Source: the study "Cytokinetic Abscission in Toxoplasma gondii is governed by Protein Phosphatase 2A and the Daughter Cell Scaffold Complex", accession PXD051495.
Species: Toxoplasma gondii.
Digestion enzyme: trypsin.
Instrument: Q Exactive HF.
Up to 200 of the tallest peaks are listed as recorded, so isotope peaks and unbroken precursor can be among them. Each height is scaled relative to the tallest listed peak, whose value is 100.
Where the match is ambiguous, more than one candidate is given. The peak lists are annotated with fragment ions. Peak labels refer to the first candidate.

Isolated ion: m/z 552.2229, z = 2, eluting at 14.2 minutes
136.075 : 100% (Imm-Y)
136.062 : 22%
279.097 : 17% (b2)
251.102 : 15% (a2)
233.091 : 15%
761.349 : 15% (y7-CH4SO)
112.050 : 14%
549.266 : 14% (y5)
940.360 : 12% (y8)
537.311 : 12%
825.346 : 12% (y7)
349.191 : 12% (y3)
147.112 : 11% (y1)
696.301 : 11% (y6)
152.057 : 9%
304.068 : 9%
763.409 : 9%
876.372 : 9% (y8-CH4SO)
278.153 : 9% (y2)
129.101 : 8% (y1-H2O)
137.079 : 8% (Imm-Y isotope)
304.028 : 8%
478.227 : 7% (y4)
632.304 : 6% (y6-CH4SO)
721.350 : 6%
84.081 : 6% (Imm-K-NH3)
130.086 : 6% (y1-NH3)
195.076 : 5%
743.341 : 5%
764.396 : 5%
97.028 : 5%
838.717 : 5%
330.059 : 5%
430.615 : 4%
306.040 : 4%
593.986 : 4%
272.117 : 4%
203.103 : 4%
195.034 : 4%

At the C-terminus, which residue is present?
K, that is, lysine.

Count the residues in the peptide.
9 residues long.

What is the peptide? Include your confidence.
YDEM[Oxidation]AEAMK (firm, 99%)

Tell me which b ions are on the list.
b2.